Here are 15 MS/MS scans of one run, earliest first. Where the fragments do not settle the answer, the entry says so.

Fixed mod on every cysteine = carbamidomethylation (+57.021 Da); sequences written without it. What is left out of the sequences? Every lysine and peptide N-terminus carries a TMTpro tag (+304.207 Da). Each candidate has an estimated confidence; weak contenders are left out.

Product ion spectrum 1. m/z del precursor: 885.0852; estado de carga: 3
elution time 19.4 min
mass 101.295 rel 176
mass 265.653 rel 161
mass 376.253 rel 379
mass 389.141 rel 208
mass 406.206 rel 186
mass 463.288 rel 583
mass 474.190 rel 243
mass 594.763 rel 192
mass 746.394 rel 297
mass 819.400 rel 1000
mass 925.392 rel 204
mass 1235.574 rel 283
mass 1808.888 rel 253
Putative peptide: ASPGEQGTGGGSQGGSGGTPSGTAGSSR
Confidence: 60%
Alternatives: something unlisted, 40%
Labelled peaks: 376.25 -> b1 | 406.21 -> y4 | 463.29 -> b2 | 746.39 -> b5 | 819.40 -> y9 | 1235.57 -> y15

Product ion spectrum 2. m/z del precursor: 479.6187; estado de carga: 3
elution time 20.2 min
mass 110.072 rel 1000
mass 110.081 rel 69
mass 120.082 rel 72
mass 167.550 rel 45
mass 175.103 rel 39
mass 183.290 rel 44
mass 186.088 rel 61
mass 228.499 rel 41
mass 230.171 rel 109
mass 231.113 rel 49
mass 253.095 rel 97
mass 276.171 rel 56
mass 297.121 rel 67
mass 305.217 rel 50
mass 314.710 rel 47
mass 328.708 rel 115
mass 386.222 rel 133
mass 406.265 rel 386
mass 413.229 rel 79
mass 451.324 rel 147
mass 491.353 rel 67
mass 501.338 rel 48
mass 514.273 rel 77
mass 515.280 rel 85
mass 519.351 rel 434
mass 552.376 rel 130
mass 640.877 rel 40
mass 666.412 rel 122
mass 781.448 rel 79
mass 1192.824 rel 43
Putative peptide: TIHDNTK
Confidence: 99%
Calculated monoisotopic mass: 1435.8280 Da
Bonds covered: 6 of 6
Labelled peaks: 110.07 -> Imm-H | 253.10 -> internal-HD | 305.22 -> whole tag | 328.71 -> b3++ | 386.22 -> b4++ | 406.27 -> b1 | 451.32 -> y1 | 491.35 -> a2 | 501.34 -> b2-H2O | 519.35 -> b2 | 552.38 -> y2 | 666.41 -> y3 | 781.45 -> y4

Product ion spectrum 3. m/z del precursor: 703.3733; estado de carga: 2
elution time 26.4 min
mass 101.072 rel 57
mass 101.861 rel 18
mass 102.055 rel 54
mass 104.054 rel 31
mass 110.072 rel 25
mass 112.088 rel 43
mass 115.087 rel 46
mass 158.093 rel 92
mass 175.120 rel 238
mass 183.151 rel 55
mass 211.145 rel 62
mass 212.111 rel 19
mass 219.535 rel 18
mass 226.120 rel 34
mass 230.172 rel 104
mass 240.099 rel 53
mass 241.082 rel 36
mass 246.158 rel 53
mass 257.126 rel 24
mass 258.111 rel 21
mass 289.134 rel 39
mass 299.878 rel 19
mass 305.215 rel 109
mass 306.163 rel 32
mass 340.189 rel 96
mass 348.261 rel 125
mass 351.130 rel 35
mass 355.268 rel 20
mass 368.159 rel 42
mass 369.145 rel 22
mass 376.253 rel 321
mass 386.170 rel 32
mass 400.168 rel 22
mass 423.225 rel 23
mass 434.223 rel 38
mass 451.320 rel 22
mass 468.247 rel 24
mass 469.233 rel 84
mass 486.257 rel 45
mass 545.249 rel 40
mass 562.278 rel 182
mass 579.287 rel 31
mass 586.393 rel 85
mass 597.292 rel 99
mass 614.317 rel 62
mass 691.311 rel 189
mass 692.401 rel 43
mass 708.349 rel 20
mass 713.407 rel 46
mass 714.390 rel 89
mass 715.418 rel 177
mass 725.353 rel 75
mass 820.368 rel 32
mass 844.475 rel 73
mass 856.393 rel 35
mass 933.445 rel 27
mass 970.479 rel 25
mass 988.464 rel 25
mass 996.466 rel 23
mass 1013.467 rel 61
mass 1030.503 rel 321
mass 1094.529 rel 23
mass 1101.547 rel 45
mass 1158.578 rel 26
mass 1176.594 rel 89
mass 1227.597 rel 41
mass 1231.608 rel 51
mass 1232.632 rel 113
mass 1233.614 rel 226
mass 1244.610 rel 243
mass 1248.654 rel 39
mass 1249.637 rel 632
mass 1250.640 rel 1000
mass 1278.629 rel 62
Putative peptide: APLEEQQMR
Confidence: 90%
Calculated monoisotopic mass: 1404.7356 Da
Bonds covered: 8 of 8
Labelled peaks: 101.07 -> Imm-Q | 102.06 -> Imm-E | 104.05 -> Imm-M | 112.09 -> Imm-R-NH3 | 158.09 -> y1-NH3 | 175.12 -> y1 | 289.13 -> y2-NH3 | 305.22 -> whole tag | 306.16 -> y2 | 340.19 -> internal-PLE | 348.26 -> a1 | 368.16 -> internal-EQQ-H2O | 376.25 -> b1 | 386.17 -> internal-EQQ | 434.22 -> y3 | 469.23 -> internal-PLEE | 545.25 -> y4-NH3 | 562.28 -> y4 | 586.39 -> b3 | 597.29 -> internal-PLEEQ | 691.31 -> y5 | 715.42 -> b4 | 725.35 -> internal-PLEEQQ | 820.37 -> y6 | 844.48 -> b5 | 933.45 -> y7 | 1013.47 -> y8-NH3 | 1030.50 -> y8 | 1231.61 -> b8

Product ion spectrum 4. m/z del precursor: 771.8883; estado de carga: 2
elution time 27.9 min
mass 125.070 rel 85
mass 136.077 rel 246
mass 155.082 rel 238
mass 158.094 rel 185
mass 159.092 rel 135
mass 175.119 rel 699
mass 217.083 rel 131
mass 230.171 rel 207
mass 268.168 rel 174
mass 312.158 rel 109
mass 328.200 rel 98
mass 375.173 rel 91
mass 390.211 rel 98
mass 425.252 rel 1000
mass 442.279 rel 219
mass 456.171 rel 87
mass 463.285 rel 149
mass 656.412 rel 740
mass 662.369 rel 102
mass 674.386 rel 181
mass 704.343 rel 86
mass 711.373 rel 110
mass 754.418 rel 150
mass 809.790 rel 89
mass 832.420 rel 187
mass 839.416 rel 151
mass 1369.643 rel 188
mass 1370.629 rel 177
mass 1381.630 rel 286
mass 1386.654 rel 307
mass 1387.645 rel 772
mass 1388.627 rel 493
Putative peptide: NYEQWQSQR
Confidence: 95%
Calculated monoisotopic mass: 1541.7547 Da
Bonds covered: 4 of 8
Labelled peaks: 136.08 -> Imm-Y | 158.09 -> y1-NH3 | 159.09 -> Imm-W | 175.12 -> y1 | 390.21 -> y3 | 704.34 -> y5 | 711.37 -> b3 | 832.42 -> y6 | 839.42 -> b4

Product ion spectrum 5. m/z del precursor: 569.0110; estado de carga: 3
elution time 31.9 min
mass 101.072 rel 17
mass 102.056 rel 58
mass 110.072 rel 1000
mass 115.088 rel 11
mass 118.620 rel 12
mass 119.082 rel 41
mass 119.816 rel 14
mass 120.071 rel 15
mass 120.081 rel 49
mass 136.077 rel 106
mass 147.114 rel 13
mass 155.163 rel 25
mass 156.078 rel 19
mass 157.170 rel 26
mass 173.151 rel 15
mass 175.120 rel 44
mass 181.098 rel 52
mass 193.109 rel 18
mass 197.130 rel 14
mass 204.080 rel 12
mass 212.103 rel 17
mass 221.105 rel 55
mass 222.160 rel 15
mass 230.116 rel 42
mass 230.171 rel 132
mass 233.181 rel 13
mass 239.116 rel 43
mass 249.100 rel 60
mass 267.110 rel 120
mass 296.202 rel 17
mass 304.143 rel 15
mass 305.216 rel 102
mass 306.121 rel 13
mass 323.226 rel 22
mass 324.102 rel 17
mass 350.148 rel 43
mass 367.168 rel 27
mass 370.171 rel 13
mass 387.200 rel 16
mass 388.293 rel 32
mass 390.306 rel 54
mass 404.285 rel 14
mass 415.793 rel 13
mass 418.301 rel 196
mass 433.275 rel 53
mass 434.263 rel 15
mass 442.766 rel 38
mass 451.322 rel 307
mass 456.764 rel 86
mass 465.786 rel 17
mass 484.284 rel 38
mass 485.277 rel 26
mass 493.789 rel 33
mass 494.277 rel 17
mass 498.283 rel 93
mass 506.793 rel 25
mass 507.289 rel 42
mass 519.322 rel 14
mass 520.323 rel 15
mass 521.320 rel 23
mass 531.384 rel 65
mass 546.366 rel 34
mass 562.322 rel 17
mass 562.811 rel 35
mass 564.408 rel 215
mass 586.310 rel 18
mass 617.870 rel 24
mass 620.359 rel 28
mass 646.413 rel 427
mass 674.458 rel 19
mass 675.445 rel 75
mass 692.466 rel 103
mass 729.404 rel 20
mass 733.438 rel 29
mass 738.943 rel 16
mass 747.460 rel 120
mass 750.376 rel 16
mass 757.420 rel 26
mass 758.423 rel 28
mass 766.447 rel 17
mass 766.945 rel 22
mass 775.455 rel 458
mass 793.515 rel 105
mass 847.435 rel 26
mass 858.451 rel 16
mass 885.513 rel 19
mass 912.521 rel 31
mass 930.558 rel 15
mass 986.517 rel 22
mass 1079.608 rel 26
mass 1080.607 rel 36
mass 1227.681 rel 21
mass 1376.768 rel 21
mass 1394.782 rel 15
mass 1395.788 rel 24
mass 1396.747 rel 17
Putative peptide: LIDEHTQLK
Confidence: 99%
Calculated monoisotopic mass: 1704.0067 Da
Bonds covered: 8 of 8
Labelled peaks: 101.07 -> Imm-Q | 102.06 -> Imm-E | 110.07 -> Imm-H | 212.10 -> internal-TQ-H2O | 221.11 -> internal-HT-H2O | 230.12 -> internal-TQ | 239.12 -> internal-HT | 249.10 -> internal-EH-H2O | 267.11 -> internal-EH | 305.22 -> whole tag | 390.31 -> a1 | 418.30 -> b1 | 451.32 -> y1 | 456.76 -> b5++ | 465.79 -> y5++ | 498.28 -> b6-H2O++ | 507.29 -> b6++ | 531.38 -> b2 | 562.81 -> b7-NH3++ | 564.41 -> y2 | 646.41 -> b3 | 674.46 -> y3-H2O | 675.45 -> y3-NH3 | 692.47 -> y3 | 747.46 -> a4 | 775.46 -> b4 | 793.52 -> y4 | 912.52 -> b5

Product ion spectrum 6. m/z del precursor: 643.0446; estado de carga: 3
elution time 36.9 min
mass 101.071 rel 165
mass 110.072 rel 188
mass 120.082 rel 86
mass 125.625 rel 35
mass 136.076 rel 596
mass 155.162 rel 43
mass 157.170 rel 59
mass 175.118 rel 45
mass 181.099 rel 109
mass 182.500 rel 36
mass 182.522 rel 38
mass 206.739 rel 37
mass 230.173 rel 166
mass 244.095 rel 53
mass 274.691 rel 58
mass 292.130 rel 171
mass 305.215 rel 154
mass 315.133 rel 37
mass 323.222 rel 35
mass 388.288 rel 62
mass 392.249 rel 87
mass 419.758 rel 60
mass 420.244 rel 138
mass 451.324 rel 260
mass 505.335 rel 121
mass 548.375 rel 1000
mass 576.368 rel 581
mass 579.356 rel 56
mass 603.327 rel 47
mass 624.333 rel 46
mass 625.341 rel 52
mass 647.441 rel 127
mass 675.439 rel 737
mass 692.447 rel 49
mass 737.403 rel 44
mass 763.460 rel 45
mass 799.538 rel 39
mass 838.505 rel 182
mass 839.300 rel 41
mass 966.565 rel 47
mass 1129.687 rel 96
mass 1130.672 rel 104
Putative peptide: SLAVYQADQVPK
Confidence: 99%
Calculated monoisotopic mass: 1926.1072 Da
Bonds covered: 9 of 11
Labelled peaks: 101.07 -> Imm-Q | 136.08 -> Imm-Y | 244.10 -> internal-DQ | 274.69 -> y2++ | 292.13 -> internal-YQ | 305.22 -> whole tag | 315.13 -> internal-QAD | 392.25 -> b1 | 451.32 -> y1 | 505.34 -> b2 | 548.38 -> y2 | 576.37 -> b3 | 647.44 -> y3 | 675.44 -> b4 | 838.51 -> b5 | 966.57 -> b6

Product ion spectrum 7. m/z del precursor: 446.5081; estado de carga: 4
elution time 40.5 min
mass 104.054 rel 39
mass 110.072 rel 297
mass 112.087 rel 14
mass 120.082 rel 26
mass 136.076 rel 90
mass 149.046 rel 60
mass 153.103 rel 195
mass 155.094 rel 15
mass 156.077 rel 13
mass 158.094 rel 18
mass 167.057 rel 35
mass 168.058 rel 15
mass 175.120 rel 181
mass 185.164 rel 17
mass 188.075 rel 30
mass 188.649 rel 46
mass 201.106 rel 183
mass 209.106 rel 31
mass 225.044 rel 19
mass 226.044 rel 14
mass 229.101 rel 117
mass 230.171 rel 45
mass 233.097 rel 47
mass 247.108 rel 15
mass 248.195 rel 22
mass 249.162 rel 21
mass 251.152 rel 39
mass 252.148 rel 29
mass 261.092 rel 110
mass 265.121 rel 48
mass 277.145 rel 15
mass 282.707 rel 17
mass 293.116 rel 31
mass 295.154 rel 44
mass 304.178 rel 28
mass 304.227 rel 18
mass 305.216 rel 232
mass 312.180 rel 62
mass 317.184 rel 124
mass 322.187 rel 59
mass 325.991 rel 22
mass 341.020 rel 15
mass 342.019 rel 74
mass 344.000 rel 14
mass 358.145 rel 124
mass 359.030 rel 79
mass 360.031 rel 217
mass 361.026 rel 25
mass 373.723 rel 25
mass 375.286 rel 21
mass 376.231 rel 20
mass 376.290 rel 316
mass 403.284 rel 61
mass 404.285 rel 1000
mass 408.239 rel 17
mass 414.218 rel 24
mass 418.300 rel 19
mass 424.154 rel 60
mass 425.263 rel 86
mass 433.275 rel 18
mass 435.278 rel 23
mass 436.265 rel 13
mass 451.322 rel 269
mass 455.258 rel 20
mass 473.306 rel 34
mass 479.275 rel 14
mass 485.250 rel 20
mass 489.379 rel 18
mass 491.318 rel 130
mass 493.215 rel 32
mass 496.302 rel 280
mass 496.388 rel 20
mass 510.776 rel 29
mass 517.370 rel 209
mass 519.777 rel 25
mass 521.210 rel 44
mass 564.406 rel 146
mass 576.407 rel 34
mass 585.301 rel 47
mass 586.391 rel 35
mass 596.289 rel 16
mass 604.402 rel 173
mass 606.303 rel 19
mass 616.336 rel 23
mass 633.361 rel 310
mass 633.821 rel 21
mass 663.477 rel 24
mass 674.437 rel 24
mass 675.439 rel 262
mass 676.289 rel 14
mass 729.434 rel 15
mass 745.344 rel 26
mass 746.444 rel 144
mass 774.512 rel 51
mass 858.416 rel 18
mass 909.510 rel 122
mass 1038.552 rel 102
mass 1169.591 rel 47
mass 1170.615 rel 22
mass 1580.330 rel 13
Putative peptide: VIPMEYLHAIHR
Confidence: 99%
Calculated monoisotopic mass: 1781.9935 Da
Bonds covered: 11 of 11
Labelled peaks: 104.05 -> Imm-M | 110.07 -> Imm-H | 112.09 -> Imm-R-NH3 | 136.08 -> Imm-Y | 158.09 -> y1-NH3 | 175.12 -> y1 | 201.11 -> internal-PM-CO | 209.11 -> internal-HA | 229.10 -> internal-PM | 233.10 -> internal-ME-CO | 251.15 -> internal-LH | 261.09 -> internal-ME | 265.12 -> internal-EY-CO | 293.12 -> internal-EY | 295.15 -> y2-NH3 | 305.22 -> whole tag | 312.18 -> y2 | 317.18 -> y5++ | 322.19 -> internal-LHA | 358.15 -> internal-PME | 373.72 -> y6++ | 376.29 -> a1 | 404.29 -> b1 | 408.24 -> y3-NH3 | 414.22 -> internal-YLH | 424.15 -> internal-MEY | 425.26 -> y3 | 455.26 -> y7++ | 479.28 -> y4-NH3 | 485.25 -> internal-YLHA | 489.38 -> a2 | 496.30 -> y4 | 510.78 -> y8-H2O++ | 517.37 -> b2 | 519.78 -> y8++ | 521.21 -> internal-PMEY | 585.30 -> y9++ | 616.34 -> y5-NH3 | 633.36 -> y5 | 633.82 -> y10++ | 746.44 -> y6 | 909.51 -> y7 | 1038.55 -> y8 | 1169.59 -> y9

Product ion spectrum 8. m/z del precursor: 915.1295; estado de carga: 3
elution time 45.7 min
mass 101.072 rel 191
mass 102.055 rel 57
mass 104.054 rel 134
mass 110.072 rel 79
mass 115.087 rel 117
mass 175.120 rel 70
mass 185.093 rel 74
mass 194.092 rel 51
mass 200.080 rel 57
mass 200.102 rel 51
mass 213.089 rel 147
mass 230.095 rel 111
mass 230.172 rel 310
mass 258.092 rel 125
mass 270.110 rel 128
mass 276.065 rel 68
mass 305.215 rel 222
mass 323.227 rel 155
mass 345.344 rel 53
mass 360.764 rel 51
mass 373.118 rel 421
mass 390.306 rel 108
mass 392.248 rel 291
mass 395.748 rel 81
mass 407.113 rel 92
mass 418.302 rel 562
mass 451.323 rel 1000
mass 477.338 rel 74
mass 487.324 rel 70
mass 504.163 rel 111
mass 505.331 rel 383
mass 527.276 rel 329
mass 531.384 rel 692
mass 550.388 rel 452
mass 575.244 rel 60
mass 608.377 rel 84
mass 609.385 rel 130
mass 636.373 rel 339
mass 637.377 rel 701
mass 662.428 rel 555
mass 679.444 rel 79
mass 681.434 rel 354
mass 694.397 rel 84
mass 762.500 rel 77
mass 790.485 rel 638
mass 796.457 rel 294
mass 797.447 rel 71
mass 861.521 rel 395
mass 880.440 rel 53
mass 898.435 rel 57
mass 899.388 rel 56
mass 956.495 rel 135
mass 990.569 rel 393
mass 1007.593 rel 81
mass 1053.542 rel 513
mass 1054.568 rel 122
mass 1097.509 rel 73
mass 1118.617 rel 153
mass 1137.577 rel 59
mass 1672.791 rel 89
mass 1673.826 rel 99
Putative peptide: LLMQAEQTSDGPDPCDMVK
Confidence: 99%
Calculated monoisotopic mass: 2742.3524 Da
Bonds covered: 13 of 18
Labelled peaks: 101.07 -> Imm-Q | 102.06 -> Imm-E | 104.05 -> Imm-M | 185.09 -> internal-PD-CO | 213.09 -> internal-PD | 230.10 -> internal-PC-CO | 258.09 -> internal-PC | 270.11 -> internal-DGP | 276.07 -> internal-CD | 305.22 -> whole tag | 373.12 -> internal-DPC | 390.31 -> a1 | 418.30 -> b1 | 451.32 -> y1 | 504.16 -> internal-PCDM | 527.28 -> y6++ | 531.38 -> b2 | 550.39 -> y2 | 662.43 -> b3 | 681.43 -> y3 | 790.49 -> b4 | 796.46 -> y4 | 861.52 -> b5 | 956.50 -> y5 | 990.57 -> b6 | 1053.54 -> y6 | 1118.62 -> b7 | 1673.83 -> b13-NH3

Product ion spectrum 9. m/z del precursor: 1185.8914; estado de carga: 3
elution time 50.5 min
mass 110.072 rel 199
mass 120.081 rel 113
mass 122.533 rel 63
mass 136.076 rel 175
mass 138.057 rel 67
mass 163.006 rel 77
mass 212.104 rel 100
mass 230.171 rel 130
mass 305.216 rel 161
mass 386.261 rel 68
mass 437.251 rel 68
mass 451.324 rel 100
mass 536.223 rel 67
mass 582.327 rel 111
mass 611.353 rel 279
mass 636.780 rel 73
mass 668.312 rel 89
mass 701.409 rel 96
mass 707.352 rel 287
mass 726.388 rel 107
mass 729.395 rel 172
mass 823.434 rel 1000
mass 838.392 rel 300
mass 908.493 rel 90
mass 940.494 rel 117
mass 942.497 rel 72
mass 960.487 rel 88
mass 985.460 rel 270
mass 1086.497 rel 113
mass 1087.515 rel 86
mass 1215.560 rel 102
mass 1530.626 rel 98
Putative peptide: CNQMFTEGEEMYLQGSTVWHPDCK
Confidence: 90%
Calculated monoisotopic mass: 3554.6224 Da
Bonds covered: 11 of 23
Labelled peaks: 110.07 -> Imm-H | 120.08 -> Imm-F | 136.08 -> Imm-Y | 305.22 -> whole tag | 437.25 -> a1 | 451.32 -> y1 | 611.35 -> y2 | 707.35 -> b3 | 726.39 -> y3 | 823.43 -> y4 | 838.39 -> b4 | 942.50 -> y5-H2O | 960.49 -> y5 | 985.46 -> b5 | 1086.50 -> b6 | 1215.56 -> b7 | 1530.63 -> b10

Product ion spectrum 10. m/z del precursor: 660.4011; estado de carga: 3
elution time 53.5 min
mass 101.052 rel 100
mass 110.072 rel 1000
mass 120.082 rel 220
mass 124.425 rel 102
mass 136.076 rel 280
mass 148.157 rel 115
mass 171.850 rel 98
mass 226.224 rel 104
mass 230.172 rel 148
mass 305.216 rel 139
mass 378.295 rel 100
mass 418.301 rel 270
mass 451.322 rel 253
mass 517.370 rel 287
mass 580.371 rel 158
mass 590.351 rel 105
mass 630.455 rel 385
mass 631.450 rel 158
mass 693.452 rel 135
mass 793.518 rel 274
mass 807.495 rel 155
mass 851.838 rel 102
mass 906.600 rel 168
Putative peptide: LVLYLEHNLEK
Confidence: 99%
Calculated monoisotopic mass: 1978.1748 Da
Bonds covered: 9 of 10
Labelled peaks: 110.07 -> Imm-H | 136.08 -> Imm-Y | 305.22 -> whole tag | 418.30 -> b1 | 451.32 -> y1 | 517.37 -> b2 | 580.37 -> y2 | 630.46 -> b3 | 693.45 -> y3 | 793.52 -> b4 | 807.50 -> y4 | 906.60 -> b5

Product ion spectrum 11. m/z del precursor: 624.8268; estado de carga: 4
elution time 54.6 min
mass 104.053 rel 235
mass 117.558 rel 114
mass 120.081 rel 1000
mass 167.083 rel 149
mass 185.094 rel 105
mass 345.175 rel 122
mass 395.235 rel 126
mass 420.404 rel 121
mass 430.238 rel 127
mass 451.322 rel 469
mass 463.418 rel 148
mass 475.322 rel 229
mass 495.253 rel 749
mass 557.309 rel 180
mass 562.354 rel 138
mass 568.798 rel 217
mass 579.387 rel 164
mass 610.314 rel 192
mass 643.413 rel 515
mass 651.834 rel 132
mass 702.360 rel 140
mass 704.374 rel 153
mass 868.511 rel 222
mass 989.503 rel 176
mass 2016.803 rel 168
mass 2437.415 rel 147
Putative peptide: HDFIGDFTTTFAEMQK
Confidence: 90%
Calculated monoisotopic mass: 2495.2652 Da
Bonds covered: 6 of 15
Labelled peaks: 104.05 -> Imm-M | 120.08 -> Imm-F | 451.32 -> y1 | 495.25 -> b6++ | 557.31 -> b2 | 562.35 -> y2-NH3 | 568.80 -> b7++ | 579.39 -> y2 | 610.31 -> b8-H2O++ | 704.37 -> b3 | 989.50 -> b6

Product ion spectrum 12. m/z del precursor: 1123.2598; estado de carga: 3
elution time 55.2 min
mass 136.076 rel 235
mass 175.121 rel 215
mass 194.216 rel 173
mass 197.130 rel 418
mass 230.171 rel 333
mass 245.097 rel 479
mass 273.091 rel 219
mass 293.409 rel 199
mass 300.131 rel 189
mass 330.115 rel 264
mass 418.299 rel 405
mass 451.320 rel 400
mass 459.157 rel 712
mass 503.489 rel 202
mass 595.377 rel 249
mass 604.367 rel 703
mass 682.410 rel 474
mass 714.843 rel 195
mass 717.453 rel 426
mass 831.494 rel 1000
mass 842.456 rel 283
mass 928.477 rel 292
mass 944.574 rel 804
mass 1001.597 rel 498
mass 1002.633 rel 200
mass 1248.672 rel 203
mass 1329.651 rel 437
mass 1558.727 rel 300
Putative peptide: LGELNIGMDSLGNEVPVLNQQCSGSK
Confidence: 90%
Calculated monoisotopic mass: 3366.7409 Da
Bonds covered: 10 of 25
Labelled peaks: 197.13 -> internal-VP | 418.30 -> b1 | 451.32 -> y1 | 595.38 -> y3 | 604.37 -> b3 | 682.41 -> y4 | 717.45 -> b4 | 831.49 -> b5 | 842.46 -> y5 | 944.57 -> b6 | 1001.60 -> b7

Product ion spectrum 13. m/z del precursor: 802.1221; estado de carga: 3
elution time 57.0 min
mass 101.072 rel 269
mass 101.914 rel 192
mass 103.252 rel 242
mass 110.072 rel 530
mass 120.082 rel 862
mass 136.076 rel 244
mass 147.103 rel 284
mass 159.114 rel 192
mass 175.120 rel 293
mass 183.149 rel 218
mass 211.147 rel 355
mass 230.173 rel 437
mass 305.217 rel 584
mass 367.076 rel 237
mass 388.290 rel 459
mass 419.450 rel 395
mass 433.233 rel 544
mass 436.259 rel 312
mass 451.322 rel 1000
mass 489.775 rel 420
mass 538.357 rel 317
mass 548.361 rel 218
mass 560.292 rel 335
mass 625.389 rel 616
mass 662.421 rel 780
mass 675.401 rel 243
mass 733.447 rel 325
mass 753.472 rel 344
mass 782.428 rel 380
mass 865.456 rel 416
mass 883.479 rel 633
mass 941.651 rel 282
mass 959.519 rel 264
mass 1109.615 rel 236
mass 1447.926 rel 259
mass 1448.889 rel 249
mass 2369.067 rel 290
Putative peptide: MFQATILSVENLQSSK
Confidence: 90%
Calculated monoisotopic mass: 2403.3329 Da
Bonds covered: 7 of 15
Labelled peaks: 101.07 -> Imm-Q | 120.08 -> Imm-F | 305.22 -> whole tag | 436.26 -> b1 | 451.32 -> y1 | 538.36 -> y2 | 625.39 -> y3 | 782.43 -> b4 | 865.46 -> b5-H2O | 883.48 -> b5 | 1109.62 -> y7

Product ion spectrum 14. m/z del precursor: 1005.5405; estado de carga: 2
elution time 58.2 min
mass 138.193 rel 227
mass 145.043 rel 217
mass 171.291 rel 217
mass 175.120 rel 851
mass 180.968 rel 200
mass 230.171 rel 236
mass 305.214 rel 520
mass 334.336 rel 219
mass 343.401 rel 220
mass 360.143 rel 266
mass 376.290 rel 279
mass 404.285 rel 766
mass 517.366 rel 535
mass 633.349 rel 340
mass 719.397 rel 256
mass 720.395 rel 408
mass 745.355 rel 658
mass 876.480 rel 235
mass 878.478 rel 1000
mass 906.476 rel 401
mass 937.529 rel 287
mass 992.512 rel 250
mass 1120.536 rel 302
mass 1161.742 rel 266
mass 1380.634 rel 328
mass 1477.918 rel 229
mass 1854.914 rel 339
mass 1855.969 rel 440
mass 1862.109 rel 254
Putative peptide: VLLMEFVEGGQVNDR
Confidence: 90%
Calculated monoisotopic mass: 2009.0577 Da
Bonds covered: 6 of 14
Labelled peaks: 175.12 -> y1 | 305.21 -> whole tag | 376.29 -> a1 | 404.29 -> b1 | 517.37 -> b2 | 745.36 -> y7 | 1120.54 -> y10 | 1380.63 -> y12

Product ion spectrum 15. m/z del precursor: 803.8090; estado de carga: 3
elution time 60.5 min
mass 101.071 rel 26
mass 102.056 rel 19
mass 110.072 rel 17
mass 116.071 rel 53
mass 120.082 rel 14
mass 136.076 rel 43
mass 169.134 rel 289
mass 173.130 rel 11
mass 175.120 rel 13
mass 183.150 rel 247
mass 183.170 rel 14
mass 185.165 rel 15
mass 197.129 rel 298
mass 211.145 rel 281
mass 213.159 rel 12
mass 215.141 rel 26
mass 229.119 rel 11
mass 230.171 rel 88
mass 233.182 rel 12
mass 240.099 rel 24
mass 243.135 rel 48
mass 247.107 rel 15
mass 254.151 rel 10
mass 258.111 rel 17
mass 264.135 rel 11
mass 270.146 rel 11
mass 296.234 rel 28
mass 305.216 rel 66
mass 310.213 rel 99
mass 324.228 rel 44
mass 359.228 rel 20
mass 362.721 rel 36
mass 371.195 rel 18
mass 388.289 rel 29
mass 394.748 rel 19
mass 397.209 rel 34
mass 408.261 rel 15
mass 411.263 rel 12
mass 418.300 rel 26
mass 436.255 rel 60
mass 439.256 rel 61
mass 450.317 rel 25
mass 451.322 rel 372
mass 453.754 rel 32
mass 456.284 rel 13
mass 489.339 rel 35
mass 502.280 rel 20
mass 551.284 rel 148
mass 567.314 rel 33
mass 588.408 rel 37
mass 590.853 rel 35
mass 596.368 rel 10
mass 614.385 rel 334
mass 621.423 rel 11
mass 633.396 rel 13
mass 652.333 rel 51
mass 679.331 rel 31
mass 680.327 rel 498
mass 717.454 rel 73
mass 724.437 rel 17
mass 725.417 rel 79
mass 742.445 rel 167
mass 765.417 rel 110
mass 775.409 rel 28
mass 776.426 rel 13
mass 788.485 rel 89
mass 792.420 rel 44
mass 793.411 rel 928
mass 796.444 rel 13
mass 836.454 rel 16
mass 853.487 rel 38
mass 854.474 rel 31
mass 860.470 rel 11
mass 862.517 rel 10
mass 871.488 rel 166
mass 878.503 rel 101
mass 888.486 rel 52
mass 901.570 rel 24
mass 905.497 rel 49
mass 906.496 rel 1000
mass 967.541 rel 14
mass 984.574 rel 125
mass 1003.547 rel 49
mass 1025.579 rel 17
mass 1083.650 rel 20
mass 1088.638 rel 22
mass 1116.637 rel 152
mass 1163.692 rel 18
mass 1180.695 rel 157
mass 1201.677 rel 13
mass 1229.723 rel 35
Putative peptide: MDELLPLIPVLEQYK
Confidence: 99%
Calculated monoisotopic mass: 2408.3886 Da
Bonds covered: 14 of 14
Labelled peaks: 101.07 -> Imm-Q | 102.06 -> Imm-E | 136.08 -> Imm-Y | 169.13 -> internal-PV-CO | 183.15 -> internal-LP-CO | 185.17 -> internal-VL-CO | 197.13 -> internal-PV | 211.15 -> internal-LP | 213.16 -> internal-VL | 215.14 -> internal-EL-CO | 240.10 -> internal-EQ-H2O | 243.14 -> internal-EL | 258.11 -> internal-EQ | 305.22 -> whole tag | 310.21 -> internal-IPV | 324.23 -> internal-LLP | 371.20 -> internal-LEQ | 408.26 -> a1 | 436.26 -> b1 | 439.26 -> internal-PVLE | 451.32 -> y1 | 551.28 -> b2 | 567.31 -> internal-PVLEQ | 590.85 -> y7++ | 614.39 -> y2 | 652.33 -> a3 | 680.33 -> b3 | 724.44 -> y3-H2O | 725.42 -> y3-NH3 | 742.45 -> y3 | 765.42 -> a4 | 793.41 -> b4 | 871.49 -> y4 | 878.50 -> a5 | 888.49 -> b5-H2O | 906.50 -> b5 | 967.54 -> y5-NH3 | 984.57 -> y5 | 1003.55 -> b6 | 1083.65 -> y6 | 1088.64 -> a7 | 1116.64 -> b7 | 1180.70 -> y7 | 1229.72 -> b8

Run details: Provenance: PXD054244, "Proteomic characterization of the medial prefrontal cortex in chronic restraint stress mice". The sample derives from Mus musculus. Experimental condition: material: medial prefrontal cortex. Proteolytic enzyme: trypsin. Spectra from Orbitrap Fusion Lumos.